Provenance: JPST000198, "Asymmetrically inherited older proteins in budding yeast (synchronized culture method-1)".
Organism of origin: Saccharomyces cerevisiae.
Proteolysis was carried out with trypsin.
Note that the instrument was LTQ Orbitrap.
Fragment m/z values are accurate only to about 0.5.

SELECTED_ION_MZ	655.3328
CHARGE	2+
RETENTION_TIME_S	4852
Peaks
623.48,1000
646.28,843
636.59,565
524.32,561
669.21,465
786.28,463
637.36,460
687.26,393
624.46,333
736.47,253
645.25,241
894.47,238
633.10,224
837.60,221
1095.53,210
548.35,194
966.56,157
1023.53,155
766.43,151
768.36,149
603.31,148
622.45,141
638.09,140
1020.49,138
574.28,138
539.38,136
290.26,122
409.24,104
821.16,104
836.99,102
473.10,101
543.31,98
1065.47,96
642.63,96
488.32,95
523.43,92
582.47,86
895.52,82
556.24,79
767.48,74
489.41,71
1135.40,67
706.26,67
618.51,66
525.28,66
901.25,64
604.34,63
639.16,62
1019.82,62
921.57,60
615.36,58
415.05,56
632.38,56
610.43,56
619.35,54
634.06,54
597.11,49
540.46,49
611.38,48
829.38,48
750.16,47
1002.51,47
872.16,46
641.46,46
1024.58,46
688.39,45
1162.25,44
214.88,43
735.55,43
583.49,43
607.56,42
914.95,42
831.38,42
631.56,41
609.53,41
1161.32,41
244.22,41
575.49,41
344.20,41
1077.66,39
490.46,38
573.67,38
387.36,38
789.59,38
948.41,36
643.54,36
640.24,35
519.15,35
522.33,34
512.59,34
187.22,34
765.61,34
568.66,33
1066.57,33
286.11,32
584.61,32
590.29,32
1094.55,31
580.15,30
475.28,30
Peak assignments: y3 at 409.24; y4 at 524.32; y5 at 623.48; y6 at 736.47; y7 at 837.60; y8 at 966.56; y9 at 1095.53; y9^2 at 548.35; b3 at 344.20; b4 at 473.10; b5 at 574.28; b6 at 687.26; b7 at 786.28; y9-H2O at 1077.66; b5-H2O at 556.24; b6-H2O at 669.21; b7-H2O at 768.36; a2 at 187.22; prec-H2O^2 at 646.28; y4 M+1 at 525.28; y5 M+1 at 624.46; b6 M+1 at 688.39
Ranked matches:
1. DVEETIVDLDR(+6.02): 99%
Elemental formula: C48[13C]6H90N14O23
Calculated mass: 1308.6505 Da
Precursor error: +0.5 ppm
Bond coverage: 7 of 10
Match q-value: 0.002
Source protein: t-SNARE affecting a late Golgi compartment protein 1 (TLG1, Q03322)
Protein positions: 47-57
Neutral mass: 1308.651 Da
Order not shown by the fragments: D1-V2, L9-R11